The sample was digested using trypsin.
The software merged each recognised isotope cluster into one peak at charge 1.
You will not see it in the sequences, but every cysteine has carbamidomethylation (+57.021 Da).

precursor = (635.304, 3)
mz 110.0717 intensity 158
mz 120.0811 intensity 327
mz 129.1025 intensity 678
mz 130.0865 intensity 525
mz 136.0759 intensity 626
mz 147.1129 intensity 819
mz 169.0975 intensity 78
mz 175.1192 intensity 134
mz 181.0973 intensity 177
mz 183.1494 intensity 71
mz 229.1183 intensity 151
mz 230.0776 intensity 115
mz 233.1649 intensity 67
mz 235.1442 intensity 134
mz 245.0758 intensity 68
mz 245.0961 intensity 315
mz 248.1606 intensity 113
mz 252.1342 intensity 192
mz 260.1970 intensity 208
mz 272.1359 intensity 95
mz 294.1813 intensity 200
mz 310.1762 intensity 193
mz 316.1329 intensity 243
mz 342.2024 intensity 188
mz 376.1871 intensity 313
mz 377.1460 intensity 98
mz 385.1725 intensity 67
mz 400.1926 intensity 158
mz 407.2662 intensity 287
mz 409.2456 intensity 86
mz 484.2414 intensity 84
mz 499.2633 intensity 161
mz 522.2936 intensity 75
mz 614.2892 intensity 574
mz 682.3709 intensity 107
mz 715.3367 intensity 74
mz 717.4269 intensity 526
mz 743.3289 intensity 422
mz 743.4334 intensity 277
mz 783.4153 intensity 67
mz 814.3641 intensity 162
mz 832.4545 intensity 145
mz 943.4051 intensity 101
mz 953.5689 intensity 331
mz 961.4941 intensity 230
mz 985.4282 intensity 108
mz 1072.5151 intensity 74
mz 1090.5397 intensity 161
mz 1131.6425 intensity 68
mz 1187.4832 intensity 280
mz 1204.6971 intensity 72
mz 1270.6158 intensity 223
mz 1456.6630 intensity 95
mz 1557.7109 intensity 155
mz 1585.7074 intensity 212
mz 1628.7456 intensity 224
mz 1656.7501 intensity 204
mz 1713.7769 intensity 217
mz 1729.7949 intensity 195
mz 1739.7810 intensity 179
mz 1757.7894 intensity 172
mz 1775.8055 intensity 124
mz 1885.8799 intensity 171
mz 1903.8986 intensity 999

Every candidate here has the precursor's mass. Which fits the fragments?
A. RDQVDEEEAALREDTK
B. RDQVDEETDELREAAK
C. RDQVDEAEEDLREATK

The answer is C.

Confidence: 0.99
Assignments: 129.1025 [y1-H2O] | 130.0865 [y1-NH3] | 147.1129 [y1] | 248.1606 [y2] | 272.1359 [b2] | 400.1926 [b3] | 499.2633 [b4] | 614.2892 [b5] | 715.3367 [a6] | 717.4269 [y6] | 743.3289 [b6] | 814.3641 [b7] | 832.4545 [y7] | 943.4051 [b8] | 961.4941 [y8] | 1072.5151 [y9-H2O] | 1090.5397 [y9] | 1187.4832 [b10] | 1456.6630 [b12] | 1557.7109 [a13] | 1585.7074 [b13] | 1628.7456 [a14] | 1656.7501 [b14] | 1729.7949 [y15-H2O] | 1739.7810 [b15-H2O] | 1757.7894 [b15] | 1903.8986 [prec]